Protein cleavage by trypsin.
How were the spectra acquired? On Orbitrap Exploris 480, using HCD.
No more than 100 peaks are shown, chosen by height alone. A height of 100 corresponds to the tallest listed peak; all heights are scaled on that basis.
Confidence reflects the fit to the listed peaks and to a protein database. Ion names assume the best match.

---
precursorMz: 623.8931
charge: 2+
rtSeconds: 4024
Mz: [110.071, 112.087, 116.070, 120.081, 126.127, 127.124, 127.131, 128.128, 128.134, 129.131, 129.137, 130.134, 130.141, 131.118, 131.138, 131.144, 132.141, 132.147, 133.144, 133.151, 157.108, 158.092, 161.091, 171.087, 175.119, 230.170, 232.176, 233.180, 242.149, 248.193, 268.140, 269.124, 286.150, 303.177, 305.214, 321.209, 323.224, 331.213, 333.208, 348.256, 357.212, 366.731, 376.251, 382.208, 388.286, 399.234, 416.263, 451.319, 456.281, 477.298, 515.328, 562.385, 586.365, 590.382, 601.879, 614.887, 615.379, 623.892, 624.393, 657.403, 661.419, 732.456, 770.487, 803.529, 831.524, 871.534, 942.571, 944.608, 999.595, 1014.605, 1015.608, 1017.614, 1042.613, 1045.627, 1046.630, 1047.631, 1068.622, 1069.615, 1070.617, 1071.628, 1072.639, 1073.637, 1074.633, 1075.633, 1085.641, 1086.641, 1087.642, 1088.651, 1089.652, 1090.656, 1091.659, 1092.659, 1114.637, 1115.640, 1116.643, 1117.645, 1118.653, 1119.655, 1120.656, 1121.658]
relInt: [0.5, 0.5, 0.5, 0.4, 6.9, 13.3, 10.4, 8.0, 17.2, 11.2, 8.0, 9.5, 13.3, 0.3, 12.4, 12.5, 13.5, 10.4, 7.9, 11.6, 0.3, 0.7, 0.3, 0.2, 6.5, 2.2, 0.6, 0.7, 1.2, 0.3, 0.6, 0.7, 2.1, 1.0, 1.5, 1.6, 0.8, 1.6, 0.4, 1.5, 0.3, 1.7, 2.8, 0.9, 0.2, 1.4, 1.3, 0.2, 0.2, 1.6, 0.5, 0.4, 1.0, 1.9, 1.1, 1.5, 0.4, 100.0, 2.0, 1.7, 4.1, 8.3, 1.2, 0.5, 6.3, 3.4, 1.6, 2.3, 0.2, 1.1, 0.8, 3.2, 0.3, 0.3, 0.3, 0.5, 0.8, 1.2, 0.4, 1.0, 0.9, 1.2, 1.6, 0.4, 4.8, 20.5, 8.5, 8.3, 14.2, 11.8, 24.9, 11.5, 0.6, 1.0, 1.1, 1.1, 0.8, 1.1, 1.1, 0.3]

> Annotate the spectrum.
ion	m/z
imm R-NH3	112.087
reporter	126.127
reporter	127.124
reporter	127.131
reporter	128.128
reporter	128.134
reporter	129.131
reporter	129.137
reporter	130.134
reporter	130.141
reporter	131.138
reporter	131.144
reporter	132.141
reporter	132.147
reporter	133.144
reporter	133.151
y1-H2O	157.108
y1-NH3	158.092
y1	175.119
AAV internal	242.149
y2-NH3	286.150
y2	303.177
whole tag	305.214
a1	348.256
TLAA internal	357.212
b1	376.251
y3-NH3	399.234
y3	416.263
b2	477.298
y4	515.328
a3	562.385
y5	586.365
b3	590.382
prec-H2O 2+	614.887
prec-NH3 2+	615.379
prec 2+	623.892
prec 2+ 13C	624.393
y6	657.403
b4	661.419
b5	732.456
y7	770.487
a6	803.529
b6	831.524
y8	871.534
b7	944.608

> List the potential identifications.
[TMTpro]-ATLAAVLQR (99%)

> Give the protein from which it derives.
Hexokinase-2 (HK2, P52789), residues 388 to 396.

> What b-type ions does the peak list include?
b1, b2, b3, b4, b5, b6 and b7.

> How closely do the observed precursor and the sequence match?
Referenced to the computed m/z of 623.8938, the error is -1.1 ppm.

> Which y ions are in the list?
y1, y2, y3, y4, y5, y6, y7 and y8.